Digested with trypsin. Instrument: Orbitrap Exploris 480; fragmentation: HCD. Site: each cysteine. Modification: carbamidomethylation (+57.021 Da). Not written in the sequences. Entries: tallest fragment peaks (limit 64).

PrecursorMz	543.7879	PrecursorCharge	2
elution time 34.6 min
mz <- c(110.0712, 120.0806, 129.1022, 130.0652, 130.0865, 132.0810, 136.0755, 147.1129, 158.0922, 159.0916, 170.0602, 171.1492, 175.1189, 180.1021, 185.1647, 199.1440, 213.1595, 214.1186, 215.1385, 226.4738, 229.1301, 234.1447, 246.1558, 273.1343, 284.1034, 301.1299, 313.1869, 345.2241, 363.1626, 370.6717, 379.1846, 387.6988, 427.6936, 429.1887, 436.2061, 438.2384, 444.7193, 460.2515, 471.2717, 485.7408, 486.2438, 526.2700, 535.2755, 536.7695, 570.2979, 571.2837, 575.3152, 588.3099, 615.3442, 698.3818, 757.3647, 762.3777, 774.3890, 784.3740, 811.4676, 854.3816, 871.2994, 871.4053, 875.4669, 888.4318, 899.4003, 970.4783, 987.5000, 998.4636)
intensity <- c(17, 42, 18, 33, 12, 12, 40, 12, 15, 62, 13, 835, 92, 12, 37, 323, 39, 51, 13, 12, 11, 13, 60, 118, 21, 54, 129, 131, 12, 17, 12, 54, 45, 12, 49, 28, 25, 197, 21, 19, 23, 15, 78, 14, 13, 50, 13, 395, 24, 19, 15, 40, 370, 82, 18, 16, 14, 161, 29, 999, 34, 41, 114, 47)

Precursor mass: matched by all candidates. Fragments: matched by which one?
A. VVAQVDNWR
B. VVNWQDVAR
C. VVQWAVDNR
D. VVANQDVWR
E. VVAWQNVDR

B, which is VVNWQDVAR. b and y ions matched: 5 for A, 12 for B, 5 for C, 5 for D and 5 for E.

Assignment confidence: high, 99%
Explained peaks:
- y1-NH3, 158.0922
- imm. W, 159.0916
- a2, 171.1492
- y1, 175.1189
- b2, 199.1440
- int VN, 214.1186
- y2-NH3, 229.1301
- y2, 246.1558
- int NW-CO, 273.1343
- int NW, 301.1299
- b3, 313.1869
- y3, 345.2241
- y6-NH3 2+, 379.1846
- y6 2+, 387.6988
- int NWQ, 429.1887
- y7-NH3 2+, 436.2061
- y7 2+, 444.7193
- y4, 460.2515
- y8-NH3 2+, 485.7408
- prec-NH3 2+, 535.2755
- y5-H2O, 570.2979
- y5-NH3, 571.2837
- y5, 588.3099
- y6-NH3, 757.3647
- y6, 774.3890
- y7-NH3, 871.4053
- y7, 888.4318
- y8-NH3, 970.4783
- y8, 987.5000